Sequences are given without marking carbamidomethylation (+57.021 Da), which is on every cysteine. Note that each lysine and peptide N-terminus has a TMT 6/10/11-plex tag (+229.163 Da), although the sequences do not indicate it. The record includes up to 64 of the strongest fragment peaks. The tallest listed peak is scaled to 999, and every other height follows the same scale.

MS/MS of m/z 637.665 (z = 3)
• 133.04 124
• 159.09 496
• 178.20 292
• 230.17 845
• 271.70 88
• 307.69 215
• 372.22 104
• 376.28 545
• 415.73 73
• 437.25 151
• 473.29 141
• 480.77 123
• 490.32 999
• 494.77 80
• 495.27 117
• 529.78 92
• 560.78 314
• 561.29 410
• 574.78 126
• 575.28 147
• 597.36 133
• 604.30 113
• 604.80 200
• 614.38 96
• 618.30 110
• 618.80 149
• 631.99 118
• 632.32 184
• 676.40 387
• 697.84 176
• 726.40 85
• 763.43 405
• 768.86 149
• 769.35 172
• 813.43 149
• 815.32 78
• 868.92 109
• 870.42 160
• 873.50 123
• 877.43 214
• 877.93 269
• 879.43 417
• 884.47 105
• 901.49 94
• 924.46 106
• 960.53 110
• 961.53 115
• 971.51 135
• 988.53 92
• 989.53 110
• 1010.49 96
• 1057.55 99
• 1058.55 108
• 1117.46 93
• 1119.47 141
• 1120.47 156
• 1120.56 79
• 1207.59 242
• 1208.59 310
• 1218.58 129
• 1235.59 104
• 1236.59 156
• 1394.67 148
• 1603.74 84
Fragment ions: y2 = 490.32; whole tag = 230.17; y1 = 376.28; imm(W) = 159.09; y4 = 763.43; y3 = 676.40; a9 iso1 = 1208.59; a9 = 1207.59; b3(2+) = 307.69; parent-NH3(3+) iso1 = 632.32; b9 iso1 = 1236.59; b9(2+) iso1 = 618.80; b5-NH3 = 813.43; b8(2+) iso1 = 575.28; y2-NH3 = 473.29; b7-NH3 = 971.51; b3-NH3 = 597.36; b8(2+) = 574.78; imm(C(cam)) = 133.04; a6 = 873.50; parent-NH3(3+) = 631.99; a7 iso1 = 961.53; b9(2+) = 618.30; a7 = 960.53; b7 iso1 = 989.53; b6-NH3 = 884.47; b4(2+) = 372.22; b9 = 1235.59; b3 = 614.38; y6 = 1010.49; b6 = 901.49; b7 = 988.53; b4-NH3 = 726.40; b7(2+) = 494.77; b5(2+) = 415.73
Peptide: IRDESASCSWNK
How sure: 0.99
Modified residues: only the fixed ones | Theoretical neutral mass: 1909.9722 Da | Explained intensity: 61% | Bond coverage: 9 of 11 | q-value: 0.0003 | Observed mass: 1909.973 Da

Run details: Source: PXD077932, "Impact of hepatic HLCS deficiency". Material from Mus musculus was analysed. Experimental condition: run type: fraction series; material: liver; genotype: Hlcs floxed; time: 24 h fasted; tmt mix: eGFP-injected control and iCre-injected Hlcs liver knockout; fraction: 3. Protein digestion was performed with trypsin. Spectra from Orbitrap Fusion Lumos, fragmentation method HCD.